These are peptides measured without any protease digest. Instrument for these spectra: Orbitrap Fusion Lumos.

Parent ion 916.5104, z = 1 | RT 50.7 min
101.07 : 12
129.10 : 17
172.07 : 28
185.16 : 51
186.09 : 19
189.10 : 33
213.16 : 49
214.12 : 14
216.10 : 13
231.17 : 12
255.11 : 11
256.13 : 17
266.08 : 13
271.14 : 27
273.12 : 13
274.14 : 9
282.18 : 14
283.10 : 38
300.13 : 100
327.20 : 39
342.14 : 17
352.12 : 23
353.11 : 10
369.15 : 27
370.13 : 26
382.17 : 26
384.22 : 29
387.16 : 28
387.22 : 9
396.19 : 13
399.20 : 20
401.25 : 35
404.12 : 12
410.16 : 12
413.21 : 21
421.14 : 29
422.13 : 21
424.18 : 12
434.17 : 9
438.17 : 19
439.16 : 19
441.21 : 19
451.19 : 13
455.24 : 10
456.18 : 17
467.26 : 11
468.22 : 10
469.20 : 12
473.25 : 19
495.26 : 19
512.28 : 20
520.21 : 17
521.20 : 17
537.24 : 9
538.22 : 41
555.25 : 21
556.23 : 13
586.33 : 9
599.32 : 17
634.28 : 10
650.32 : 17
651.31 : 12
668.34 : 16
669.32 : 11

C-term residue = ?
Leucine or isoleucine, L/I.

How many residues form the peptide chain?
9 residues long.

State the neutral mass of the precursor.
The expression (m/z − 1.00728) × 1 evaluates to 915.503 Da.

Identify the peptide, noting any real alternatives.
IVNGQSSVL
Estimated probability: 99%
Other contenders: n/a

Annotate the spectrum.
101.07 -> Imm-Q; 185.16 -> a2; 213.16 -> b2; 231.17 -> y2; 255.11 -> internal GQS-18; 256.13 -> internal SSV-18; 271.14 -> internal VNG; 273.12 -> internal GQS; 274.14 -> internal SSV; 300.13 -> internal NGQ; 327.20 -> b3; 384.22 -> b4; 387.16 -> internal NGQS; 387.22 -> y4-18; 399.20 -> internal VNGQ; 495.26 -> b5-17; 512.28 -> b5; 599.32 -> b6; 668.34 -> b7-18; 669.32 -> b7-17

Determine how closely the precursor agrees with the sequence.
Calculation gives m/z 916.5098, hence an error of +0.6 ppm.